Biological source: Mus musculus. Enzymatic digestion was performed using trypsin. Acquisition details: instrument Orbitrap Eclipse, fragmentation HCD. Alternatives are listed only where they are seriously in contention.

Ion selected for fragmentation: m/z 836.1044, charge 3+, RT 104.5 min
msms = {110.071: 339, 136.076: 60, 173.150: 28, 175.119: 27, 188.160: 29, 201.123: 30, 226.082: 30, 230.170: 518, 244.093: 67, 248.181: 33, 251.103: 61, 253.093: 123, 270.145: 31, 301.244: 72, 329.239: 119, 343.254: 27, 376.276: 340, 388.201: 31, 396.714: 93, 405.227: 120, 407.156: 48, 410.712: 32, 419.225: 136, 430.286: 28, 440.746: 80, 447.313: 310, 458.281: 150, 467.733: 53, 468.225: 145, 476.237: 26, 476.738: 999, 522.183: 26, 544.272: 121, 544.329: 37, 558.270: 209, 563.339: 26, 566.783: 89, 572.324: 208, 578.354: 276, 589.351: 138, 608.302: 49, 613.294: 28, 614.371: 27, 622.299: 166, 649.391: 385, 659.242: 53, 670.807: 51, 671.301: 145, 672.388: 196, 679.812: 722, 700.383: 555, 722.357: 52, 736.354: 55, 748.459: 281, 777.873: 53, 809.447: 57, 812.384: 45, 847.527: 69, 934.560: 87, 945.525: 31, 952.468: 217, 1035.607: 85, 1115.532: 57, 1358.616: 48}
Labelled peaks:
- 376.276: y1 +K[TMT6plex]
- 447.313: y2 +A
- 578.354: y3 +M
- 649.391: y4 +A
- 748.459: y5 +V
- 847.527: y6 +V
- 934.560: y7 +S
- 1035.607: y8 +T
- 329.239: b1 +[TMT6plex]-V
- 458.281: b2 +E
- 572.324: b3 +N
- 700.383: b4 +Q
- 419.225: b5++ +H
- 952.468: b6 +D
- 476.738: b6++
- 1115.532: b7 +Y
- 558.270: b7++
- 622.299: b8++ +Q
- 1358.616: b9 +D
- 679.812: b9++
- 736.354: b10++ +I
- 410.712: b5-NH3++
- 467.733: b6-H2O++
- 468.225: b6-NH3++
- 613.294: b8-H2O++
- 670.807: b9-H2O++
- 671.301: b9-NH3++
- 777.873: b11-H2O++
- 301.244: a1
- 430.286: a2
- 544.329: a3
- 672.388: a4
- 226.082: EN-H2O internal
- 244.093: EN internal
- 253.093: HD internal
- 407.156: DYQ internal
- 522.183: DYQD internal
- 110.071: imm H
- 136.076: imm Y
- 230.170: whole tag
Call: [TMT6plex]-VENQHDYQDITSVVAMAK[TMT6plex]
Match confidence: 0.99
Formula: C103[13C]8H178N26[15N]2O35S
Observed mass: 2505.291 Da
Residues the ladder does not order: none